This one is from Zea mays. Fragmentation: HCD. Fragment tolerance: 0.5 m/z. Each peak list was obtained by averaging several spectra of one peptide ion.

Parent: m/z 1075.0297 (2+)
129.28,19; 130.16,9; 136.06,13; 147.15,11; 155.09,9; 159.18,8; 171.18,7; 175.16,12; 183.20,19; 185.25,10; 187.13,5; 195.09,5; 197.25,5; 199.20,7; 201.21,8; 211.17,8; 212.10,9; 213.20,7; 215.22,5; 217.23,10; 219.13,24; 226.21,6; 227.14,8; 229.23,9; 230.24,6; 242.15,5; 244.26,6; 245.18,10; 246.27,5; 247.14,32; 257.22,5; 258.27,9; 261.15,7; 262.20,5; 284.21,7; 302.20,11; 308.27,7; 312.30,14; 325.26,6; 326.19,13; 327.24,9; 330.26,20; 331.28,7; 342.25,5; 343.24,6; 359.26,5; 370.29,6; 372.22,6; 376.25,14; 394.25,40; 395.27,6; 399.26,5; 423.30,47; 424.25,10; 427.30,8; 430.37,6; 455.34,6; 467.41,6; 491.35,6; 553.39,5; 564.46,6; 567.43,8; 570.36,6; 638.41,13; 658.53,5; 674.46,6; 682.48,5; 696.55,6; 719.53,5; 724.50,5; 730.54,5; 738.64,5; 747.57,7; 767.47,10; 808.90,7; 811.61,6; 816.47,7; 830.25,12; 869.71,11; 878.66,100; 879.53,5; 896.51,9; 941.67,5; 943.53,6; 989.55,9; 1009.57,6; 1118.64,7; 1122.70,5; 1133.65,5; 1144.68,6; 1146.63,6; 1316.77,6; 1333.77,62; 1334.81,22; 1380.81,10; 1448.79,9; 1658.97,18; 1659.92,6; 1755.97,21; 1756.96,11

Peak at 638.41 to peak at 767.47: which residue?
The gap comes to 129.06. The residue that fits is glutamate (E), residue mass 129.04.

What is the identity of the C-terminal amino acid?
Lysine, symbol K.

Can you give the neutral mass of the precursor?
Multiplying (m/z − 1.00728) by 2 gives a neutral mass of 2148.045 Da.

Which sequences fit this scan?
{"M[+15.9949]VFPPLDPNLLEEFDTQK": "confident"}

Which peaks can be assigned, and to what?
878.66	y15++
1333.77	y11
394.25	b3
247.14	b2
219.13	a2
1334.81	y11 13C
1755.97	y15
129.28	y1-H2O
1658.97	y14 or b14
376.25	b3-H2O or y3
638.41	y5
830.25	y14++
869.71	y15-H2O++
147.15	y1
1756.96	y15 13C
767.47	y6
896.51	y7
258.27	y2-NH3
229.23	b2-H2O
1448.79	y12
816.47	b7
570.36	b5-H2O
395.27	b3 13C
1316.77	y11-NH3
359.26	y3-NH3
257.22	y2-H2O

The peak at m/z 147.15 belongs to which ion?
m/z: 147.15 | Ion: y1 | Description: the last residue (K), charge 1+

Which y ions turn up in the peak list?
y1, y5, y6, y7, y11, y12, y14 and y15.

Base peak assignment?
The peak at m/z 878.66 belongs to y15++, i.e. the last 15 residues (PPLDPNLLEEFDTQK), charge 2+.

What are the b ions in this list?
b2, b3 and b7.